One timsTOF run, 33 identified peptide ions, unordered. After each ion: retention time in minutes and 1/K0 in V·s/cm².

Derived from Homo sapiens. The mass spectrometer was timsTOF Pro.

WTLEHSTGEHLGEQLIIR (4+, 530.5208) RT 59.1 min; 1/K0 = 0.795
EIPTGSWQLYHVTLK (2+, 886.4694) RT 67.2 min; 1/K0 = 1.143
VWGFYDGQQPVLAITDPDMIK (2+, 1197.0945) RT 97.2 min; 1/K0 = 1.264
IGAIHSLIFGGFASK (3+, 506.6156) RT 69.4 min; 1/K0 = 0.769
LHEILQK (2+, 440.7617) RT 20.5 min; 1/K0 = 0.802
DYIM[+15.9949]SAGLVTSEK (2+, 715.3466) RT 50.6 min; 1/K0 = 1.007
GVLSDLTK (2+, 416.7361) RT 43.3 min; 1/K0 = 0.764
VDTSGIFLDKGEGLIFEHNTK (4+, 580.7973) RT 69.9 min; 1/K0 = 0.899
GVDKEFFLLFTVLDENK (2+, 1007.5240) RT 103.6 min; 1/K0 = 1.213
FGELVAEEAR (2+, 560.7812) RT 44.2 min; 1/K0 = 0.887
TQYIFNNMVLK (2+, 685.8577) RT 66.9 min; 1/K0 = 0.994
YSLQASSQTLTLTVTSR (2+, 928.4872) RT 63.6 min; 1/K0 = 1.142
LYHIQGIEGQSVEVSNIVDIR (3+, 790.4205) RT 74.4 min; 1/K0 = 0.980
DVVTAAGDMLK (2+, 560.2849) RT 60.2 min; 1/K0 = 0.890
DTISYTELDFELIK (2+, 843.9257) RT 89.7 min; 1/K0 = 1.094
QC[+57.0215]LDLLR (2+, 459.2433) RT 46.4 min; 1/K0 = 0.847
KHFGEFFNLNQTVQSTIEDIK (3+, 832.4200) RT 79.8 min; 1/K0 = 0.962
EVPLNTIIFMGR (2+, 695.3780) RT 82.9 min; 1/K0 = 0.997
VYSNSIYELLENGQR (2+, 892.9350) RT 73.0 min; 1/K0 = 1.107
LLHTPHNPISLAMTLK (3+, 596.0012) RT 59.7 min; 1/K0 = 0.858
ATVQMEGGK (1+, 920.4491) RT 15.1 min; 1/K0 = 1.174
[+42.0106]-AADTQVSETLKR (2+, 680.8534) RT 38.4 min; 1/K0 = 1.016
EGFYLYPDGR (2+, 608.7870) RT 57.1 min; 1/K0 = 0.907
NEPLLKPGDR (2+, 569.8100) RT 24.4 min; 1/K0 = 0.877
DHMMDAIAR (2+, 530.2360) RT 33.1 min; 1/K0 = 0.856
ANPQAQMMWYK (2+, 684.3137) RT 49.1 min; 1/K0 = 0.957
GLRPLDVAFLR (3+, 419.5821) RT 66.2 min; 1/K0 = 0.775
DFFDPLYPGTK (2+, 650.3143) RT 77.8 min; 1/K0 = 0.922
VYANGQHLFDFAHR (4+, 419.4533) RT 48.2 min; 1/K0 = 0.768
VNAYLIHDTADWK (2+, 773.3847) RT 50.6 min; 1/K0 = 1.060
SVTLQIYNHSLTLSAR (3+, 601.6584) RT 63.7 min; 1/K0 = 0.875
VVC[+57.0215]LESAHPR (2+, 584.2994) RT 23.8 min; 1/K0 = 0.910
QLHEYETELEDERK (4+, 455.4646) RT 32.4 min; 1/K0 = 0.778